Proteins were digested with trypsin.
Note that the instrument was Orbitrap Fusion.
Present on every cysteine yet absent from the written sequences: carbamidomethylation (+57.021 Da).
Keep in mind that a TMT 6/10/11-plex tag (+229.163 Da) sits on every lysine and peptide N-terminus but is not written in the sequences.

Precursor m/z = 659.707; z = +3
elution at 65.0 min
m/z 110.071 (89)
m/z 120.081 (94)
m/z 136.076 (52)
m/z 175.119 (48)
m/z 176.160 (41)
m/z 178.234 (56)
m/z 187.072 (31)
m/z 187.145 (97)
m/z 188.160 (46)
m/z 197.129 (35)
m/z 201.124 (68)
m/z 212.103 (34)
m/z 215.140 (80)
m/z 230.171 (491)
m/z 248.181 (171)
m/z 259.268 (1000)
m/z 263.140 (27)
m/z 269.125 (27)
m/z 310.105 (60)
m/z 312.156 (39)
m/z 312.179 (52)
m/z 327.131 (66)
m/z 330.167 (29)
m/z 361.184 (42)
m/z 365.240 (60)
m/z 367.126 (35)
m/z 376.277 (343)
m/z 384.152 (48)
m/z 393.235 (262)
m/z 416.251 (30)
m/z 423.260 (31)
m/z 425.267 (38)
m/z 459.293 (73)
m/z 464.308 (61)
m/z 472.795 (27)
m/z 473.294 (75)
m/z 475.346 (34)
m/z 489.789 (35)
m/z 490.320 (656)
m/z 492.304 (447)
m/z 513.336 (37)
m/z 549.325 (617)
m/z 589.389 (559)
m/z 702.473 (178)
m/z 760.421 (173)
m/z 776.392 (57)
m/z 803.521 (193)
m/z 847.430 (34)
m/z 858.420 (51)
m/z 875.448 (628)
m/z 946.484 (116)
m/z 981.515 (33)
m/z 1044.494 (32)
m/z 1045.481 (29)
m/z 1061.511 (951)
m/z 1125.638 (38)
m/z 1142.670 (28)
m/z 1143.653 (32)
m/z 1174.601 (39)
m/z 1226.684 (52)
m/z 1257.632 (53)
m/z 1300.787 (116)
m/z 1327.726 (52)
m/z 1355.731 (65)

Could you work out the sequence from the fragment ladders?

The 3+ precursor at m/z 659.707 corresponds to a neutral mass of 1976.099 Da.

y ladder, read from the C-terminal end, beginning with water plus a proton (19.018):
y1 376.277: +357.259 = K(+229.16)
y2 490.320: +114.043 = N
y3 589.389: +99.069 = V
y4 702.473: +113.084 = L/I
y5 803.521: +101.048 = T
Going from the last y ion to the whole peptide (MH+): 1173.59 = a gap, left open

The b ions, taken from the N-terminus, build up from a proton (1.007):
b1 393.235: +392.228 = Y with the terminal +229.16
b2 492.304: +99.069 = V
b3 549.325: +57.021 = G
b5 760.421: +211.096 = possibly N + P
b6 875.448: +115.027 = D
b7 946.484: +71.036 = A
b8 1061.511: +115.027 = D
b9 1174.601: +113.090 = L/I

That gives YVG<211.096>DADLTLVNK; these steps do not settle the rest. Read L as L or I.

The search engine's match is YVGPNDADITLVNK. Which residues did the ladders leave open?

211.096: PN, 211.096 by calculation
The peptide's calculated mass is 1976.098 Da.

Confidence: 99%
Ion assignments: 376.28 y1+; 490.32 y2+; 589.39 y3+; 702.47 y4+; 803.52 y5+; 393.24 b1+; 492.30 b2+; 549.33 b3+; 760.42 b5+; 875.45 b6+; 946.48 b7+; 1061.51 b8+; 1174.60 b9+; 473.29 y2-NH3+; 858.42 b6-NH3+; 1044.49 b8-NH3+; 1257.63 b10-H2O+; 365.24 a1+; 464.31 a2+; 187.07 internal DA; 187.15 internal IT-CO; 197.13 internal IT-H2O; 212.10 internal PN; 215.14 internal IT; 269.13 internal GPN; 312.16 internal DIT-H2O; 327.13 internal PND; 330.17 internal DIT; 384.15 internal GPND; 136.08 immonium Y; 230.17 tag ion